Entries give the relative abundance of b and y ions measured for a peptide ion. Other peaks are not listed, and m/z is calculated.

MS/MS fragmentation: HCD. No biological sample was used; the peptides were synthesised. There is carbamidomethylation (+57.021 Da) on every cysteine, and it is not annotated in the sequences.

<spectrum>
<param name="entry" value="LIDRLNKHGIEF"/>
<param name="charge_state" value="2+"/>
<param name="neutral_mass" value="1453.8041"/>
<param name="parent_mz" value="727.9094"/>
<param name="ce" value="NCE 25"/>
<mz_array>295.129 465.234 495.796 524.307 557.312 580.849 602.293 611.388 645.370 725.430 730.388 853.525 990.584 1047.606 1160.690 1228.643</mz_array>
<intensity_array>60 30 90 90 100 890 280 20 1000 60 20 370 140 30 40 20</intensity_array>
<label>"y2" "y4" "b8++" "b9++" "y9++" "b10++" "y5" "b5" "b11++" "b6" "y6" "b7" "b8" "b9" "b10" "y10"</label>
</spectrum>

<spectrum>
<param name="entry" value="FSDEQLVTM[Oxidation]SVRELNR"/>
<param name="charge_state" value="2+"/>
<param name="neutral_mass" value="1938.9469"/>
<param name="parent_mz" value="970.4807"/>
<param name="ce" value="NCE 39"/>
<mz_array>175.119 235.108 289.162 350.135 402.246 479.177 531.289 607.236 720.320 873.490 883.425</mz_array>
<intensity_array>1000 121 151 545 424 364 273 273 212 151 151</intensity_array>
<label>"y1" "b2" "y2" "b3" "y3" "b4" "y4" "b5" "b6" "y7" "b15++"</label>
</spectrum>

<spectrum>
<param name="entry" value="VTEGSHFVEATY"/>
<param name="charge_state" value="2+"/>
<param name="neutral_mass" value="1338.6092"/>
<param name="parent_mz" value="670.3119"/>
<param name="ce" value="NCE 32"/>
<mz_array>182.081 201.123 283.129 354.166 379.677 493.733 529.251 579.775 611.278 729.345 758.347 857.415 866.404 986.458 1010.458 1057.495 1139.500 1158.543 1240.548</mz_array>
<intensity_array>1000 230 700 30 40 60 30 10 320 20 730 480 10 590 20 500 40 90 30</intensity_array>
<label>"y1" "b2" "y2" "y3" "b7++" "b9++" "b10++" "b11++" "b6" "y6" "b7" "b8" "y7" "b9" "y9" "b10" "y10" "b11" "y11"</label>
</spectrum>

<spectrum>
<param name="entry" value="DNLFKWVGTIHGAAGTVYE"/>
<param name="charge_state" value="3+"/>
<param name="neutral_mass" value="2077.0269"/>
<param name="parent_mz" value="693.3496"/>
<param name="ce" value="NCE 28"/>
<mz_array>148.060 230.077 311.124 343.161 490.230 656.346 684.857 720.375 755.894 784.404 804.404 834.928 884.462 903.472 965.994 1174.625</mz_array>
<intensity_array>760 120 1000 170 90 50 110 120 110 110 70 410 570 70 130 30</intensity_array>
<label>"y1" "b2" "y2" "b3" "b4" "b11++" "b12++" "b13++" "b14++" "b15++" "b6" "b16++" "b17++" "b7" "b18++" "b10"</label>
</spectrum>

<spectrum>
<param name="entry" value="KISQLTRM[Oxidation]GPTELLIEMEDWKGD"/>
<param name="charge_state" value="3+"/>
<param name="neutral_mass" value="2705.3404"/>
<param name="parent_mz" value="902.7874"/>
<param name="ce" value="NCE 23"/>
<mz_array>191.066 242.186 319.161 505.241 620.267 679.858 736.401 749.310 792.943 849.485 880.351 914.006 979.526 1009.393 1044.047 1101.561 1122.477 1194.601 1233.088 1289.630</mz_array>
<intensity_array>70 90 270 500 180 200 560 170 1000 590 290 460 240 270 310 780 250 600 210 150</intensity_array>
<label>"y2" "b2" "y3" "y4" "y5" "b12++" "b13++" "y6" "b14++" "b15++" "y7" "b16++" "b17++" "y8" "b18++" "b19++" "y9" "b20++" "y21++" "y22++"</label>
</spectrum>

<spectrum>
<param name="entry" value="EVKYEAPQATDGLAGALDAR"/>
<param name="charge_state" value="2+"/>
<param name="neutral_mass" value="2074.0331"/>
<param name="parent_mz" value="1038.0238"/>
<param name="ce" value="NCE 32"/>
<mz_array>175.119 229.118 246.156 357.213 361.183 474.267 520.277 545.304 602.326 649.319 673.363 678.349 713.868 720.356 786.447 817.409 843.468 915.449 923.968 958.495 1016.505 1059.543 1130.580 1232.579 1258.639 1355.691 1426.729 1473.722 1555.771 1718.834 1829.892</mz_array>
<intensity_array>80 30 500 50 40 50 170 30 80 140 80 40 30 190 30 10 400 30 120 100 30 130 120 30 40 1000 280 10 160 140 10</intensity_array>
<label>"y1" "b2" "y2" "b3" "y3" "y4" "b4" "y5" "y6" "b5" "y7" "y14++" "y15++" "b6" "y8" "b7" "y9" "b18++" "y18++" "y10" "b9" "y11" "y12" "b11" "y13" "y14" "y15" "b14" "y16" "y17" "b18"</label>
</spectrum>

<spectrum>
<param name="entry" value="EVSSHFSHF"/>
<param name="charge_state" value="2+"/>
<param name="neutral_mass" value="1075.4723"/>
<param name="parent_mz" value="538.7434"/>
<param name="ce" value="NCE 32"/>
<mz_array>166.086 229.118 303.145 316.150 337.656 381.172 390.177 424.688 456.204 474.222 537.246 540.241 674.305 687.310 761.337 774.342 848.369 911.401 947.437</mz_array>
<intensity_array>280 230 290 20 280 200 340 580 250 150 360 50 300 40 230 90 1000 50 50</intensity_array>
<label>"y1" "b2" "y2" "b3" "y5++" "y6++" "y3" "y7++" "b8++" "y8++" "y4" "b5" "y5" "b6" "y6" "b7" "y7" "b8" "y8"</label>
</spectrum>

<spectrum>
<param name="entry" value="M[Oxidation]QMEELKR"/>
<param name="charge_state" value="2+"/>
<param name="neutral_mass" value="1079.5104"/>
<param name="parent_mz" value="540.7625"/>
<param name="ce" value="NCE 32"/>
<mz_array>175.119 276.101 303.214 403.215 407.142 416.298 536.184 545.341 665.227 674.383 805.424 933.482</mz_array>
<intensity_array>380 270 80 50 220 150 50 240 40 540 1000 130</intensity_array>
<label>"y1" "b2" "y2" "y6++" "b3" "y3" "b4" "y4" "b5" "y5" "y6" "y7"</label>
</spectrum>

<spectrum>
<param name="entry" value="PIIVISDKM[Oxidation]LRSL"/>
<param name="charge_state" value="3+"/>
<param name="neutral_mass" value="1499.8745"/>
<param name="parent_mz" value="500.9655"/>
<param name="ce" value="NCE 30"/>
<mz_array>132.102 211.144 324.228 375.235 382.228 423.297 439.742 483.258 488.319 536.381 539.800 589.334 635.354 645.876 702.418 763.449 878.476 965.508 1078.593 1177.661</mz_array>
<intensity_array>31 449 133 51 92 92 31 224 92 20 337 418 133 1000 347 51 51 214 133 31</intensity_array>
<label>"y1" "b2" "b3" "y3" "y6++" "b4" "y7++" "y8++" "y4" "b5" "y9++" "y10++" "y5" "y11++" "y12++" "y6" "y7" "y8" "y9" "y10"</label>
</spectrum>

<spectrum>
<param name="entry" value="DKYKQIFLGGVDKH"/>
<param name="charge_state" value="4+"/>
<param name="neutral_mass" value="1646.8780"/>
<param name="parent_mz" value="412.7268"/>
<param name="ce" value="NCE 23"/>
<mz_array>142.589 156.077 200.103 244.129 249.637 268.147 278.148 284.172 291.492 306.659 329.187 332.177 363.201 371.873 388.719 399.199 407.193 414.572 417.236 436.735 462.253 468.926 493.277 498.267 511.624 518.795 535.287 547.306 555.289 557.306 575.816 612.310 625.351 663.346 682.864 725.394 776.430 923.499</mz_array>
<intensity_array>49 426 82 279 148 66 246 131 49 410 49 180 459 131 213 721 148 164 33 1000 361 983 656 148 98 98 312 66 213 164 312 623 33 148 49 164 49 33</intensity_array>
<label>"y2++" "y1" "y3++" "b2" "y4++" "b4++" "y5++" "y2" "y8+++" "y6++" "y9+++" "b5++" "y7++" "y10+++" "b6++" "y3" "b3" "y11+++" "b11+++" "y8++" "b7++" "y12+++" "y9++" "y4" "y13+++" "b8++" "b4" "b9++" "y5" "y10++" "b10++" "y6" "b11++" "b5" "b12++" "y7" "b6" "b7"</label>
</spectrum>

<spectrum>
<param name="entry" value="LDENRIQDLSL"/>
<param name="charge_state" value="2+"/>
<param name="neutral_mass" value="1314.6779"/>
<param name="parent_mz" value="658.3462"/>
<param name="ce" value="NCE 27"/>
<mz_array>132.102 219.134 229.118 358.161 447.245 492.741 549.283 575.304 592.799 628.305 741.389 869.448 984.474 1087.574 1097.559 1184.591 1202.601</mz_array>
<intensity_array>320 1000 370 90 60 750 180 110 410 150 220 440 930 200 880 250 90</intensity_array>
<label>"y1" "y2" "b2" "b3" "y4" "b8++" "b9++" "y5" "b10++" "b5" "b6" "b7" "b8" "y9" "b9" "b10" "y10"</label>
</spectrum>

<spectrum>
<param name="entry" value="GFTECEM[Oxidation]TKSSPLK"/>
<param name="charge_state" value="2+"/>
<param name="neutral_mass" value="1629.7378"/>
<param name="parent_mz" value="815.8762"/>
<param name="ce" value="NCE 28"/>
<mz_array>147.113 205.097 306.145 357.250 444.282 531.314 598.786 659.409 663.307 713.831 760.456 907.492 1036.534 1196.565 1274.503 1325.608</mz_array>
<intensity_array>333 222 222 667 222 333 333 111 333 1000 222 222 333 444 222 111</intensity_array>
<label>"y1" "b2" "b3" "y3" "y4" "y5" "y10++" "y6" "y11++" "y12++" "y7" "y8" "y9" "y10" "b11" "y11"</label>
</spectrum>

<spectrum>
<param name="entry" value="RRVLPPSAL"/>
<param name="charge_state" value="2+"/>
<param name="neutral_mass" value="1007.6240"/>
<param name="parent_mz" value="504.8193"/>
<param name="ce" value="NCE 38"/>
<mz_array>132.102 203.139 263.185 311.711 313.210 360.237 387.224 403.753 412.278 439.272 484.277 525.362 597.361 806.500 877.537</mz_array>
<intensity_array>481 327 173 750 58 615 327 789 96 327 1000 308 38 77 77</intensity_array>
<label>"y1" "y2" "b4++" "b5++" "b2" "b6++" "y4" "b7++" "b3" "b8++" "y5" "b4" "y6" "b7" "b8"</label>
</spectrum>

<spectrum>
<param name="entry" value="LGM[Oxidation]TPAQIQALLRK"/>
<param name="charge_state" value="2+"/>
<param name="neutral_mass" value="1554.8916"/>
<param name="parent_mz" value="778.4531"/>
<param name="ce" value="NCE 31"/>
<mz_array>147.113 171.113 303.214 318.148 416.298 419.196 529.382 569.359 600.419 619.883 693.400 721.911 728.478 828.428 841.562 969.620 1040.657 1137.710 1238.758</mz_array>
<intensity_array>50 20 60 150 70 90 60 330 110 110 70 90 180 30 180 140 110 1000 150</intensity_array>
<label>"y1" "b2" "y2" "b3" "y3" "b4" "y4" "y10++" "y5" "y11++" "y12++" "y13++" "y6" "b8" "y7" "y8" "y9" "y10" "y11"</label>
</spectrum>